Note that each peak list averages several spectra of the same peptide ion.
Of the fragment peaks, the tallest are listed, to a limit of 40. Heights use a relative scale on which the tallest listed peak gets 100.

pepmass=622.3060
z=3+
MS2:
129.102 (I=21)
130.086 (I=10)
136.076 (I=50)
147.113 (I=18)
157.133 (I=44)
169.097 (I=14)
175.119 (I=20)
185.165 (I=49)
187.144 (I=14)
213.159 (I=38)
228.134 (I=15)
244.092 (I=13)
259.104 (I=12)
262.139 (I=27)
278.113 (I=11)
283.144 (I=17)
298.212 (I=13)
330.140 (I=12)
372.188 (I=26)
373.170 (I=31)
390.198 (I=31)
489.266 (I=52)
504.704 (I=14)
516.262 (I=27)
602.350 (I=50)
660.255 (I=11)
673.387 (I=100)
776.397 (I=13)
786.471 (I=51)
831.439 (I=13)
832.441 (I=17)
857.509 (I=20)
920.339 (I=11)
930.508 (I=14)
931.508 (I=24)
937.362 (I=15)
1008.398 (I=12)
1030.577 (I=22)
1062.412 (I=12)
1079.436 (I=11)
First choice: SGNANTDYNAAIALVQDK (99%)
Modified residues: none; Monoisotopic mass: 1863.8963 Da; Bond coverage: 12 of 17; Protein match: Cell division coordinator CpoB (cpoB, P45955); Organism: Escherichia coli; Residues whose order the peaks leave open: S1-N3, N5-D7, Y8-N9
Peak labels:
y6: 673.387
y4: 489.266
y7: 786.471
y5: 602.350
imm(Y): 136.076
internal LV-CO: 185.165
internal LV: 213.159
y3-NH3: 373.170
y3: 390.198
y2: 262.139
y3-H2O: 372.188
y1-H2O: 129.102
y8: 857.509
y1: 147.113
internal VQ: 228.134
b9: 937.362
internal IAL: 298.212
internal QD: 244.092
b3: 259.104
b11-NH3: 1062.412
b4: 330.140
b10: 1008.398
b7: 660.255
internal YN: 278.113
b9-NH3: 920.339
b11: 1079.436
y1-NH3: 130.086

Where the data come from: Taxon: Escherichia coli. Fragmentation mode: HCD.